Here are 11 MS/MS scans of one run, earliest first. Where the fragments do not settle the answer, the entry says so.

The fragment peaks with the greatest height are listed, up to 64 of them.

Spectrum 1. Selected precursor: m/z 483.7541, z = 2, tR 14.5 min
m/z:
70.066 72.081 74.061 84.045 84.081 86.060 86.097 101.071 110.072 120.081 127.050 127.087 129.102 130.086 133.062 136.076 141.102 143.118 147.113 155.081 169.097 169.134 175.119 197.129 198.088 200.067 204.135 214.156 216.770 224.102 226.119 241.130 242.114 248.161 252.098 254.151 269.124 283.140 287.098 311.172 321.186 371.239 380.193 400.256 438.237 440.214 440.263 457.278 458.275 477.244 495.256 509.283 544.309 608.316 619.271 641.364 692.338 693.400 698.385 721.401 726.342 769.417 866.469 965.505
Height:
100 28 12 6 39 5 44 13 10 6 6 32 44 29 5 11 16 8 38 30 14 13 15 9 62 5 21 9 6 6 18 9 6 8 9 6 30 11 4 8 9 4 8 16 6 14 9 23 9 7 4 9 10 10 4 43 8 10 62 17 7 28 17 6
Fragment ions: immonium P at 70.066; immonium V at 72.081; immonium K-NH3 at 84.081; GP-CO internal at 127.087; y1-H2O at 129.102; y1-NH3 at 130.086; PA-CO internal at 141.102; y1 at 147.113; GP internal at 155.081; PA internal at 169.097; PV-CO internal at 169.134; PV internal at 197.129; b2 at 198.088; y2 at 204.135; GPS-H2O internal at 224.102; PAG internal at 226.119; a3 at 241.130; GPS internal at 242.114; GPV internal at 254.151; b3 at 269.124; GPVG internal at 311.172; y7 2+ at 321.186; y4 at 400.256; PSGPV internal at 438.237; y5 at 457.278; PSGPVG internal at 495.256; y6 at 544.309; y7 at 641.364; y8 at 698.385; y9 at 769.417; y10 at 866.469
Candidate sequences:
  [+43.0058]-GPAGPSGPVGK, probability 0.85
Modifications: carbamylation on the N-terminus
Precursor mass error: +0.6 ppm
Share of listed intensity explained: 71%
Cleavages seen: 9 of 10
Order taken from the database: P8-V9

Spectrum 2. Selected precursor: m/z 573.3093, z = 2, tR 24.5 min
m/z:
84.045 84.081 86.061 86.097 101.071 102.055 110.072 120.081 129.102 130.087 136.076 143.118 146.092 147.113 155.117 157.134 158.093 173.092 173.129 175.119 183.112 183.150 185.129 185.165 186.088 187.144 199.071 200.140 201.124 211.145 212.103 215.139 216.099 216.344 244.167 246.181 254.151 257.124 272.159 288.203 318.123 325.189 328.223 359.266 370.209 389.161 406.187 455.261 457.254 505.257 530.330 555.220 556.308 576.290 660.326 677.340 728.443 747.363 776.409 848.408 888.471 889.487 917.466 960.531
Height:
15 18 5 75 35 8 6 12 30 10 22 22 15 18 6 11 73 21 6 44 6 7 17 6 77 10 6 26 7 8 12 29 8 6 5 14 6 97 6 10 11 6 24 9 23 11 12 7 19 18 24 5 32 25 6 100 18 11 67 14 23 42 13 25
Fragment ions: immonium L/I at 86.097; AL-CO internal at 157.134; a2 at 158.093; TA internal at 173.092; VT-CO internal at 173.129; y1 at 175.119; VT-H2O internal at 183.112; AL internal at 185.129; b2 at 186.088; VT internal at 201.124; VTA-H2O internal at 254.151; b3 at 257.124; VTA internal at 272.159; y2-NH3 at 318.123; b4 at 370.209; y3-NH3 at 389.161; y3 at 406.187; y4 at 505.257; y5 at 576.290; y6 at 677.340; y7 at 776.409; y8 at 889.487; y9 at 960.531
Candidate sequences:
  [+57.0215]-GAALVTAVAC[+57.0215]R, probability 0.75

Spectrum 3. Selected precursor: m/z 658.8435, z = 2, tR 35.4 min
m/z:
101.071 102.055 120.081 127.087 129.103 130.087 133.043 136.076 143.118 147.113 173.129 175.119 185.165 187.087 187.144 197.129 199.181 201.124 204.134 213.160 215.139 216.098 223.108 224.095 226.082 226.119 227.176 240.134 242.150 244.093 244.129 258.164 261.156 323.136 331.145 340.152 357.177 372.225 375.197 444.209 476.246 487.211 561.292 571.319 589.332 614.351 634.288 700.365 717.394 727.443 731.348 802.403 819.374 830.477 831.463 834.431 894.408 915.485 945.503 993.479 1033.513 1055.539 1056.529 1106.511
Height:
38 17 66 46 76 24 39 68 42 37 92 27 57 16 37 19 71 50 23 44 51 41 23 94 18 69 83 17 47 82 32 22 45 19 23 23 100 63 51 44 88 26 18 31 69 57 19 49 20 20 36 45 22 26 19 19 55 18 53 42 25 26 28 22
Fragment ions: immonium Q at 101.071; y1-H2O at 129.103; y1-NH3 at 130.087; y1 at 147.113; b2-H2O at 226.119; b2 at 244.129; y2 at 261.156; LQD internal at 357.177; y3 at 375.197; y4 at 476.246; b4 at 487.211; y5-H2O at 571.319; y5 at 589.332; y6-NH3 at 700.365; y6 at 717.394; y7 at 830.477; y8 at 945.503; y9-H2O at 1055.539; b9 at 1056.529
Candidate sequences:
  [+43.0058]-SLQDLQLTNNK, probability 0.85
Modifications: carbamylation on the N-terminus
Precursor mass error: -0.6 ppm
Share of listed intensity explained: 33%
Cleavages seen: 9 of 10
Order taken from the database: S1-L2

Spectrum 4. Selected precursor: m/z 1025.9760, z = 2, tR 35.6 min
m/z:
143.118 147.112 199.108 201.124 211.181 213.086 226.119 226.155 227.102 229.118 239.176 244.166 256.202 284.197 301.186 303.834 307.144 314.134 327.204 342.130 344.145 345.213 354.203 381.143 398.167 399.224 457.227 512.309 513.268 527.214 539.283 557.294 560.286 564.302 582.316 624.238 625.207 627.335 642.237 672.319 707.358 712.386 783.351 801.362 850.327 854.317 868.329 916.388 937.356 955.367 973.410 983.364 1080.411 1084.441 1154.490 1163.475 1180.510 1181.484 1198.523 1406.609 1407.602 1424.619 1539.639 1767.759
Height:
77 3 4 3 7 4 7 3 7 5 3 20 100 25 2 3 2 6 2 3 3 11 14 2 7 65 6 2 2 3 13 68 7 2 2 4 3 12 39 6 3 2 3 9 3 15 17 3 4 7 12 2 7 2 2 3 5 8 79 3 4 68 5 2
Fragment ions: a1 at 143.118; y1 at 147.112; TP internal at 199.108; LD-CO internal at 201.124; DP internal at 213.086; PQ internal at 226.119; y2-H2O at 226.155; PE internal at 227.102; LD internal at 229.118; y2 at 244.166; a2 at 256.202; b2 at 284.197; PDT internal at 314.134; y3-H2O at 327.204; DPE internal at 342.130; DLD internal at 344.145; y3 at 345.213; PQGD internal at 398.167; b3 at 399.224; LDLD internal at 457.227; b4 at 512.309; y5-H2O at 539.283; y5 at 557.294; b5 at 627.335; PQGDED internal at 642.237; y6 at 672.319; y7-H2O at 783.351; y7 at 801.362; y8 at 916.388; y9 at 973.410; y10-NH3 at 1084.441; y11-H2O at 1180.510; y11 at 1198.523; y13-H2O at 1406.609; y13-NH3 at 1407.602; y13 at 1424.619; y14 at 1539.639; y16 at 1767.759
Candidate sequences:
  [+57.0215]-LLDLDPEPQGDEDPDTPK, probability 0.70

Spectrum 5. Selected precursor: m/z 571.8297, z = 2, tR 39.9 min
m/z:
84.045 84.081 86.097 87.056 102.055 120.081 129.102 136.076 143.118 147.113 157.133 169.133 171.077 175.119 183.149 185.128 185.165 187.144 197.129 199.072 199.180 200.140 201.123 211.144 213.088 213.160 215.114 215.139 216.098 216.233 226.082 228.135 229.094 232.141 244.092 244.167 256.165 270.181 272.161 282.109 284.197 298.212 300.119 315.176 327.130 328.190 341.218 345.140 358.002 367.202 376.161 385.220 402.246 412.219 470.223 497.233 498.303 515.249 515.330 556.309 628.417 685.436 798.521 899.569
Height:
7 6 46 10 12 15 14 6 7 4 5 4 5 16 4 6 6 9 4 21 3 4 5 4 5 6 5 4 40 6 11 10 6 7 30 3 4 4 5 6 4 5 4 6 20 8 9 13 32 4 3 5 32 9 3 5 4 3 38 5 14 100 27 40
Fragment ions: immonium E-H2O at 84.045; immonium L/I at 86.097; a1 at 87.056; immonium E at 102.055; y1 at 175.119; TL-CO internal at 187.144; TL-H2O internal at 197.129; y2-NH3 at 215.114; TL internal at 215.139; a2 at 216.098; b2-H2O at 226.082; GLG internal at 228.135; y2 at 232.141; b2 at 244.092; TLG internal at 272.161; LGI internal at 284.197; b3-H2O at 327.130; GIIG internal at 341.218; b3 at 345.140; y4-NH3 at 385.220; y4 at 402.246; b5-H2O at 497.233; y5-NH3 at 498.303; b5 at 515.249; y5 at 515.330; y6 at 628.417; y7 at 685.436; y8 at 798.521; y9 at 899.569
Candidate sequences:
  [+57.0215]-GETLGIIGLGR, probability 0.60
  GE[+57.0215]TLGIIGLGR, probability 0.10
The doubt is over which residue is modified.

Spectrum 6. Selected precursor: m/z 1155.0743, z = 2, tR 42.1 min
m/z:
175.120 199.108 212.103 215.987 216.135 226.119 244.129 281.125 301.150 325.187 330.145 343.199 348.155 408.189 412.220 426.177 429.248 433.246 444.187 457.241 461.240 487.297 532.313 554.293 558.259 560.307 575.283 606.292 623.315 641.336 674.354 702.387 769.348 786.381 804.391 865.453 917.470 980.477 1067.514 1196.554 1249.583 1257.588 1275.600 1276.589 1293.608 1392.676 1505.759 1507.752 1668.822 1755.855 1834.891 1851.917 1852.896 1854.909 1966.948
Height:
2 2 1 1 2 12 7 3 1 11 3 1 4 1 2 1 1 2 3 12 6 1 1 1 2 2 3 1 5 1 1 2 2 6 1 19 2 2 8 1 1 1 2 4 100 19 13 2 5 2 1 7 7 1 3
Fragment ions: y1 at 175.120; NP internal at 212.103; a2 at 216.135; b2-H2O at 226.119; b2 at 244.129; SVN internal at 301.150; b3-H2O at 325.187; PSY-H2O internal at 330.145; b3 at 343.199; PSY internal at 348.155; a4 at 429.248; b4 at 457.241; PSYL internal at 461.240; y4 at 487.297; b5 at 554.293; PSYLV internal at 560.307; b6-H2O at 623.315; y6 at 702.387; b7-H2O at 786.381; b7 at 804.391; y7 at 865.453; b8 at 917.470; y8 at 980.477; y9 at 1067.514; y10 at 1196.554; y11-H2O at 1275.600; y11-NH3 at 1276.589; y11 at 1293.608; y12 at 1392.676; y13 at 1505.759; y14 at 1668.822; y15 at 1755.855; y16-H2O at 1834.891; y16 at 1852.896; y17 at 1966.948
Candidate sequences:
  [+57.0215]-VSVNPSYLVPESDYTNNVVR, probability 0.70

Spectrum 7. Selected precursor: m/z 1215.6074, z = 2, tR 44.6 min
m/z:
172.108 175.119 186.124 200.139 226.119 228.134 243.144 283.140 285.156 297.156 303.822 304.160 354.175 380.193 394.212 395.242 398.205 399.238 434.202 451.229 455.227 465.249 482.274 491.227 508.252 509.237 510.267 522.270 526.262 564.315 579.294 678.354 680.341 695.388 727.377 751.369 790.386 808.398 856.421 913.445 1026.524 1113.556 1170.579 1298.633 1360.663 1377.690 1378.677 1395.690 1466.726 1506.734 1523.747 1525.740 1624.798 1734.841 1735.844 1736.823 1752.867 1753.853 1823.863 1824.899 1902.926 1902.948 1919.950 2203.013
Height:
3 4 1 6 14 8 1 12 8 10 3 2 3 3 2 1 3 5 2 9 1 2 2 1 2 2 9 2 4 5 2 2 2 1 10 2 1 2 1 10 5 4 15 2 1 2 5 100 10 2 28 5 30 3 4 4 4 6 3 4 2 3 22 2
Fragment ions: y1 at 175.119; a2 at 200.139; PQ internal at 226.119; b2 at 228.134; GPQ internal at 283.140; b3 at 285.156; QPA internal at 297.156; y2 at 304.160; AGPQ internal at 354.175; GPQP internal at 380.193; PQPA internal at 394.212; PAQT internal at 398.205; y3-NH3 at 434.202; y3 at 451.229; PAQTG internal at 455.227; a5 at 482.274; b5 at 510.267; PQPAQ internal at 522.270; PAQTGA internal at 526.262; y4 at 564.315; b7 at 678.354; y5 at 727.377; y6 at 856.421; y7 at 913.445; y8 at 1026.524; y9 at 1113.556; y10 at 1170.579; y11 at 1298.633; y12-H2O at 1377.690; y12 at 1395.690; y13 at 1466.726; y14-NH3 at 1506.734; y14 at 1523.747; y15 at 1624.798; y16-H2O at 1734.841; y16-NH3 at 1735.844; y16 at 1752.867; y18-H2O at 1902.926
Candidate sequences:
  [+57.0215]-VAGPQPAQTGAPQGSLGEYLFER, probability 0.70

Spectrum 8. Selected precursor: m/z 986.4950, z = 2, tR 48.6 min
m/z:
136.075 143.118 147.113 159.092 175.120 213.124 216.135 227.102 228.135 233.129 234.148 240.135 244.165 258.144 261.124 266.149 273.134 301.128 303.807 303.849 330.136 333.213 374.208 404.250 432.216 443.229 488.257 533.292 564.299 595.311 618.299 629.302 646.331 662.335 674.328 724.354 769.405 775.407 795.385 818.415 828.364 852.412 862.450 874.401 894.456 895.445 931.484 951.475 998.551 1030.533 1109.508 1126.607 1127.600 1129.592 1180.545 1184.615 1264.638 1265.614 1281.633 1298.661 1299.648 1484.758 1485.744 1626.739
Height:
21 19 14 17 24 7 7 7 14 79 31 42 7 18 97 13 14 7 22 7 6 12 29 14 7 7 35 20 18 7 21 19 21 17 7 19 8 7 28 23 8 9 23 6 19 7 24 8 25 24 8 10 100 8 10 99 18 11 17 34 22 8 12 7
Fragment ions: immonium Y at 136.075; y1 at 147.113; immonium W at 159.092; y2-H2O at 216.135; LN internal at 228.135; a2 at 233.129; y2 at 234.148; AVS-H2O internal at 240.135; AVS internal at 258.144; b2 at 261.124; PPA internal at 266.149; NW-CO internal at 273.134; NW internal at 301.128; y3 at 333.213; b3 at 374.208; y4 at 404.250; b4 at 488.257; y5 at 533.292; y11 2+ at 564.299; PPASLE internal at 595.311; a5 at 646.331; y6 at 662.335; b5 at 674.328; b7-NH3 at 828.364; y8 at 862.450; y10 at 1030.533; y11 at 1127.600; b11-NH3 at 1180.545; y12 at 1184.615; y13-NH3 at 1281.633; y13 at 1298.661
Candidate sequences:
  PYLNWNGPPASLEEAVSK, probability 0.99
Modifications: none
Precursor mass error: +0.8 ppm
Share of listed intensity explained: 66%
Cleavages seen: 14 of 17
Order taken from the database: P1-Y2, P9-A10, S11-L12

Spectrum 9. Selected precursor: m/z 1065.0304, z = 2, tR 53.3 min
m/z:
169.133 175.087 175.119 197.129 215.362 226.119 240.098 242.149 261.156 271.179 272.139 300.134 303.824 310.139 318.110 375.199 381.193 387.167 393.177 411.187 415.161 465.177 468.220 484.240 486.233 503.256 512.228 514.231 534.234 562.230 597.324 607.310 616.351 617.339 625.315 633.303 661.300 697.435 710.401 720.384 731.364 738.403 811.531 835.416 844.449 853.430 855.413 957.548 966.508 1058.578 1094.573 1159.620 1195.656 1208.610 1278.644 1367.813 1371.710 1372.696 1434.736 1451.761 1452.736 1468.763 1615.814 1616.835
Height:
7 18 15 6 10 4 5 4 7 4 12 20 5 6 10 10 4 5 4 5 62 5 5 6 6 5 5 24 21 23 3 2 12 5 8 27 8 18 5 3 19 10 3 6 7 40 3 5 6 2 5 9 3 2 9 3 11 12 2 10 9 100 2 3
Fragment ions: a2 at 169.133; b2 at 197.129; y2 at 261.156; PPD internal at 310.139; y3 at 375.199; b3-H2O at 381.193; PPDT internal at 411.187; PW[+15.9949]D internal at 415.161; W[+15.9949]DF internal at 465.177; y4-NH3 at 486.233; y4 at 503.256; b4 at 514.231; PW[+15.9949]DF internal at 562.230; y5 at 616.351; PPDTTL internal at 625.315; a5 at 633.303; b5 at 661.300; y6 at 731.364; y7 at 844.449; b7 at 855.413; y8 at 957.548; y9 at 1058.578; y10 at 1159.620; y12 at 1371.710; y13-NH3 at 1451.761; y13 at 1468.763; y14 at 1615.814
Candidate sequences:
  VPW[+15.9949]DFPPDTTLLDLQNNK, probability 0.70

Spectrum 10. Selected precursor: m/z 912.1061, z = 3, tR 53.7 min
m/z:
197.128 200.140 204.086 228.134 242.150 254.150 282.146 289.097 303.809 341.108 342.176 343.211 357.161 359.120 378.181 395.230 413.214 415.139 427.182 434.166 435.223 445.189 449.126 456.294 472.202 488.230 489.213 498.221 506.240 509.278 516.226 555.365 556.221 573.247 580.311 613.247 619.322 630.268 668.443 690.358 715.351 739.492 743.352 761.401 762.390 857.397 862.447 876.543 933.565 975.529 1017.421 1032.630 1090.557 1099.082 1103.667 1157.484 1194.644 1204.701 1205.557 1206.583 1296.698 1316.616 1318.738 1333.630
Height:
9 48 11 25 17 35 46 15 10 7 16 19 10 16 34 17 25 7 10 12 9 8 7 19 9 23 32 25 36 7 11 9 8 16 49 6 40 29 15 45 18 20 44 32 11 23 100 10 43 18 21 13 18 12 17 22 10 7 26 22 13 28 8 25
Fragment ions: a2 at 200.140; b2 at 228.134; LQ internal at 242.150; QC[+57.0215] internal at 289.097; b3 at 342.176; QDD internal at 359.120; y3 at 378.181; b4 at 413.214; VNAC[+57.0215] internal at 445.189; LQDD internal at 472.202; y4-H2O at 488.230; y4-NH3 at 489.213; y4 at 506.240; b5-NH3 at 556.221; b5 at 573.247; b6-NH3 at 613.247; y5 at 619.322; b6 at 630.268; y6 at 690.358; y13-NH3 2+ at 715.351; b7 at 743.352; y7 at 761.401; b8 at 857.397; y8 at 862.447; y9 at 975.529; b9 at 1017.421; y10 at 1090.557; b11-H2O at 1157.484; y12-NH3 at 1316.616; y12 at 1333.630
Candidate sequences:
  [+57.0215]-AVNAC[+57.0215]GINC[+57.0215]SALLQDDITAAIQC[+57.0215]AK, probability 0.75

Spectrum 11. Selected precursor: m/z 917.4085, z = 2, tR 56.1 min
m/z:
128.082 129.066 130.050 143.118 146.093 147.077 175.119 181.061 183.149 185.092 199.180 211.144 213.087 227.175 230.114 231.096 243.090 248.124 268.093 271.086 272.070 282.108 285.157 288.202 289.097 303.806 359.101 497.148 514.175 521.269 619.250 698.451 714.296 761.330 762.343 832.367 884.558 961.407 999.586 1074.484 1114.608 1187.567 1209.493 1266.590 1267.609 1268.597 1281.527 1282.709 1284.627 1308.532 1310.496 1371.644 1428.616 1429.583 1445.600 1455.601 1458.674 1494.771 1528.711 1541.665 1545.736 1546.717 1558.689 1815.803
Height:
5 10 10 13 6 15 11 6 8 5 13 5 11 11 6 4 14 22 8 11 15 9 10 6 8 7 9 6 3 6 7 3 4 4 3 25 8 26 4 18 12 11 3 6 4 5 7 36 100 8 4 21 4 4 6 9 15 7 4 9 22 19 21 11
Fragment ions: -
Candidate sequences: unassigned

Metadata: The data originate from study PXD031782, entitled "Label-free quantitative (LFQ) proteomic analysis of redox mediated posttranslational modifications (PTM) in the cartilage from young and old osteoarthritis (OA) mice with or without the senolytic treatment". Taxonomy: Mus musculus. The study asks whether intra-articular senolytic treatment (UBX0101, a p53/MDM2 interaction inhibitor) changes oxidative post-translational modifications (advanced glycation and lipoxidation end products) and protein abundance in knee joint cartilage of young and aged mice with surgically induced osteoarthritis. Young (10 week) and aged (19 month) male mice received anterior cruciate ligament transection and then vehicle or UBX0101 injections, and cartilage proteins were analysed by label-free proteomics. Sample details: strain: C57BL/6; material: knee joint cartilage; health: osteoarthritis (anterior cruciate ligament transection). Digested with trypsin. Spectra were acquired on Q Exactive HF.